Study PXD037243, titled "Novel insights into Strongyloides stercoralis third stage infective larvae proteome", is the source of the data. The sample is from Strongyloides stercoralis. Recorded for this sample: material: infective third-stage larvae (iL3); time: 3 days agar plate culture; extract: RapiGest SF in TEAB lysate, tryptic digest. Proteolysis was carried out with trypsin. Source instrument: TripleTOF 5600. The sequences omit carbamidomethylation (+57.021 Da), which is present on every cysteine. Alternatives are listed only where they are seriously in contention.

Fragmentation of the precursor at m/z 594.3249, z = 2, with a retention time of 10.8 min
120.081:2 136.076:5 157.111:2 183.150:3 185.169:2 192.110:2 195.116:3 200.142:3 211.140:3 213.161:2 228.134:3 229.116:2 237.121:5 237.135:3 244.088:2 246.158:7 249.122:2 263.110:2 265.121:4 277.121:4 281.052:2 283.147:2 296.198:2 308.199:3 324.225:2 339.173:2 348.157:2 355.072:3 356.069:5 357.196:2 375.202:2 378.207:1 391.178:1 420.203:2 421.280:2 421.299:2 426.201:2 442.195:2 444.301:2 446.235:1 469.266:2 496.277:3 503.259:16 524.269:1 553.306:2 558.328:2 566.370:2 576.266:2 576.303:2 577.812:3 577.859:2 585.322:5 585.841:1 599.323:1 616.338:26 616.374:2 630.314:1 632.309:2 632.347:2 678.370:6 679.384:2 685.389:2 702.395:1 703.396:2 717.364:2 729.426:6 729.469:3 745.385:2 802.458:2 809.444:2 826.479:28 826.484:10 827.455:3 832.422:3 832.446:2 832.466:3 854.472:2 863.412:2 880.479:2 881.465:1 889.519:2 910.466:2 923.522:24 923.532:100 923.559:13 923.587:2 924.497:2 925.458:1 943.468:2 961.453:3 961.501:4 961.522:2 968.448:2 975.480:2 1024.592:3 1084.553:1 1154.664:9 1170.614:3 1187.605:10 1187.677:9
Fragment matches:
y9	923.532
y8	826.479
y6	616.338
y5	503.259
y2	246.158
y7	729.426
Y immonium	136.076
precursor-H2O 2+	585.322
a2	237.121
b2	265.121
int. PPI	308.199
y10	1024.592
y8-NH3	809.444
y3	375.202
int. PPII	421.280
b9-H2O	924.497
b6	685.389
y6-NH3	599.323
y4	446.235
Likeliest peptide: YTPPIIGAEAR
ID confidence: very high, 99%
Chemical formula: C54H86N14O16; Calculated monoisotopic mass: 1186.6346 Da; Intensity explained: 48%; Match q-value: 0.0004; From protein: Myofilin (A0A0K0DXJ5); Protein's organism: Strongyloides stercoralis; Neutral mass: 1186.635 Da; Order not fixed by the main ion series: A10-R11